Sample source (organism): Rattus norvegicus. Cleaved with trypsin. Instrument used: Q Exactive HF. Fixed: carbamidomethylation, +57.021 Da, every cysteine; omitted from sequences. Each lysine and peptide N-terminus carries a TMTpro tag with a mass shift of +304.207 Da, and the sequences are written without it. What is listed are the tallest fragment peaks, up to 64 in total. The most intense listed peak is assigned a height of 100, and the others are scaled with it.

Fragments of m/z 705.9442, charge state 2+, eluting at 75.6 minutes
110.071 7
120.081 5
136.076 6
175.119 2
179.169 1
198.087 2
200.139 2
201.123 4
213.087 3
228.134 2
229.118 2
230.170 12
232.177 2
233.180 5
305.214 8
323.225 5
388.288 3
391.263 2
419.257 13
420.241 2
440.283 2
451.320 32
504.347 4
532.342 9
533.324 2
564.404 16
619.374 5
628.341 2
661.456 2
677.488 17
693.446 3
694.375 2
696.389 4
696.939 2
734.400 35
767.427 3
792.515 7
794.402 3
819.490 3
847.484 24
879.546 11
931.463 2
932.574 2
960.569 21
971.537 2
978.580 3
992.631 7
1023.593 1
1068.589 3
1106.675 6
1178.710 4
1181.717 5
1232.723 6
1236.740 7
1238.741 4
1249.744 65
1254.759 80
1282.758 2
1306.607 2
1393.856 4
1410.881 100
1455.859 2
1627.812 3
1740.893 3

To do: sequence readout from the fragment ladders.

The neutral mass is 1409.874 Da for the 2+ precursor at m/z 705.9442.

y fragments, read from the C-terminus, starting with one water and one proton (19.018):
y1 451.320: +432.302 = K(+304.21)
y2 564.404: +113.084 = L/I
y3 677.488: +113.084 = L/I
y4 792.515: +115.027 = D
y5 879.546: +87.031 = S
y6 992.631: +113.085 = L/I
Gap between the last y ion and the whole peptide (MH+): 418.25 = N with the terminal +304.21

b ions in order from the N-terminus, measured from a proton (1.007):
b1 419.257: +418.250 = N with the terminal +304.21
b2 532.342: +113.085 = L/I
b3 619.374: +87.032 = S
b4 734.400: +115.026 = D
b5 847.484: +113.084 = L/I
b6 960.569: +113.085 = L/I
From the last b ion up to MH+ less water: 432.30 = K(+304.21)

The spectrum matches NLSDLLK, whose calculated mass is 1409.874 Da. These steps cannot tell L from I.

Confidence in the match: 95%
Could also be: NLSDLIK [5%]
Labelled peaks for the leading candidate: cleaved tag 305.214, a1 391.263, b1 419.257, y1 451.320, a2 504.347, b2 532.342, y2 564.404, b3 619.374, y3 677.488, prec-H2O++ 696.939, b4 734.400, y4 792.515, a5 819.490, b5 847.484, y5 879.546, a6 932.574, b6 960.569, y6 992.631, prec 1410.881